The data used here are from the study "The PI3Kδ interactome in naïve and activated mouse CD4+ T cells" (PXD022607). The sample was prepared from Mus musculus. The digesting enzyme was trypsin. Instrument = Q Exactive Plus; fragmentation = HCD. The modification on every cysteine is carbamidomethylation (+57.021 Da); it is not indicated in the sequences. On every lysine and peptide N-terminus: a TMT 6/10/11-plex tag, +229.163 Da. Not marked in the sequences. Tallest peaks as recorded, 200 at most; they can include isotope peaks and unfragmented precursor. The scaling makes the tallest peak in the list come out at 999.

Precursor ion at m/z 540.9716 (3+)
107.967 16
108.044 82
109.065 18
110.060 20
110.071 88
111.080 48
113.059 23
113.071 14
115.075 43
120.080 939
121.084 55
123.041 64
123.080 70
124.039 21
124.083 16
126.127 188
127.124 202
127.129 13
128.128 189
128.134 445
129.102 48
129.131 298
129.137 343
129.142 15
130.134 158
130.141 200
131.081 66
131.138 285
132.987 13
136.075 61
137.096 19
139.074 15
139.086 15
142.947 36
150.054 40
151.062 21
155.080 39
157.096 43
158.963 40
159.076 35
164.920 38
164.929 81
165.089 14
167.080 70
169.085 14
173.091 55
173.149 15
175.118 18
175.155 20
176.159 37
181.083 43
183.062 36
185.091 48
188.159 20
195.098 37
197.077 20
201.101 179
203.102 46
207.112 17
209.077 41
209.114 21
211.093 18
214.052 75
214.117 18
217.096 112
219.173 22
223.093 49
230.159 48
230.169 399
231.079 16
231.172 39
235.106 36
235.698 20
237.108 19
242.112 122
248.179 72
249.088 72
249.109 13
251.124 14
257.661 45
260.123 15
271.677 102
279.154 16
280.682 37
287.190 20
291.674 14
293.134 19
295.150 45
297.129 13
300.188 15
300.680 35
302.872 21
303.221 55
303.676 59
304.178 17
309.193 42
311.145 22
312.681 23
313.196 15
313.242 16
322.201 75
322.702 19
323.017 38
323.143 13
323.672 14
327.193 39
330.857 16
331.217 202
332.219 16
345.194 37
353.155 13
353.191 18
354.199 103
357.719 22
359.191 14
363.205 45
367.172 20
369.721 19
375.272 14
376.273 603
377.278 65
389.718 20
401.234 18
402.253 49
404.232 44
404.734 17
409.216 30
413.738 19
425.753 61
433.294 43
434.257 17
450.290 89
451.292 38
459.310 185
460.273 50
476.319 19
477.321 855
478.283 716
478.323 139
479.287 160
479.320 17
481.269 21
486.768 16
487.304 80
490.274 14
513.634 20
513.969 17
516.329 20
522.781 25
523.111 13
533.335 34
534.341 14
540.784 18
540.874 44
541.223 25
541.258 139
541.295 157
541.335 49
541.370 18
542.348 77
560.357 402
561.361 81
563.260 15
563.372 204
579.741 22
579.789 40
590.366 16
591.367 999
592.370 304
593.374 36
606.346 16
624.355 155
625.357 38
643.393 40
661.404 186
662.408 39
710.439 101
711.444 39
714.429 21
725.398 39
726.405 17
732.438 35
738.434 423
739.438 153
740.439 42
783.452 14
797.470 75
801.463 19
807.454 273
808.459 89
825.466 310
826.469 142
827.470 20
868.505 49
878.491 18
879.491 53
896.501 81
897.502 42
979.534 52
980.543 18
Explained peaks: b3 591.367, immonium F 120.080, y2 477.321, b2 478.283, y1 376.273, reporter ion 128.134, b4 738.434, y3-CH4SO 560.357, cleaved tag 230.169, reporter ion 129.137, b5 825.466, b3 isotope 592.370, reporter ion 129.131, reporter ion 131.138, b5-H2O 807.454, a3 563.372, reporter ion 127.124, b1 331.217, reporter ion 130.141, reporter ion 128.128, reporter ion 126.127, y4-CH4SO 661.404, y2-H2O 459.310, b2 isotope 479.287, reporter ion 130.134, y3 624.355, b4 isotope 739.438, b5 isotope 826.469, y2 isotope 478.323, SAT-H2O internal 242.112, FS-H2O internal 217.096, y4-H2O++ 354.199, a4 710.439, a2 450.290, b5-H2O isotope 808.459, y3-CH4SO isotope 561.361, b6 896.501, a5 797.470, TM[+15.9949] internal 249.088, SA-CO internal 131.081, y1 isotope 377.278, y3-H2O++ 303.676, AT internal 173.091, immonium F isotope 121.084, a1 303.221, b7-H2O 979.534, b2-H2O 460.273, a6 868.505, y2-H2O++ 230.159, y4++ 363.205, b4 2nd isotope 740.439, b6 isotope 897.502, y4-CH4SO isotope 662.408, y4 725.398, AT-H2O internal 155.080, a4 isotope 711.444, cleaved tag isotope 231.172, a2 isotope 451.292, y3 isotope 625.357, y3-CH4SO++ 280.682, b3 2nd isotope 593.374, FS internal 235.106, SA internal 159.076, y5-CH4SO 732.438, y3++ 312.681, b5 2nd isotope 827.470, y5-H2O++ 389.718, b6-H2O 878.491, b7-H2O isotope 980.543, FS-CO internal 207.112, y3-H2O++ isotope 304.178, y4 isotope 726.405, b1 isotope 332.219, y3-H2O 606.346, TM[+15.9949]-H2O internal 231.079, SAT internal 260.123, reporter ion 129.142, reporter ion 127.129
Putative IDs: {"TFLFSATM[+15.9949]TK": 0.99}
Mods: oxidation on M8; Precursor error: -4.2 ppm; Cleavages seen: 9 of 9; Protein: Probable ATP-dependent RNA helicase DDX47 (Ddx47, Q9CWX9); Protein positions: 201-210; Residues whose order the peaks leave open: none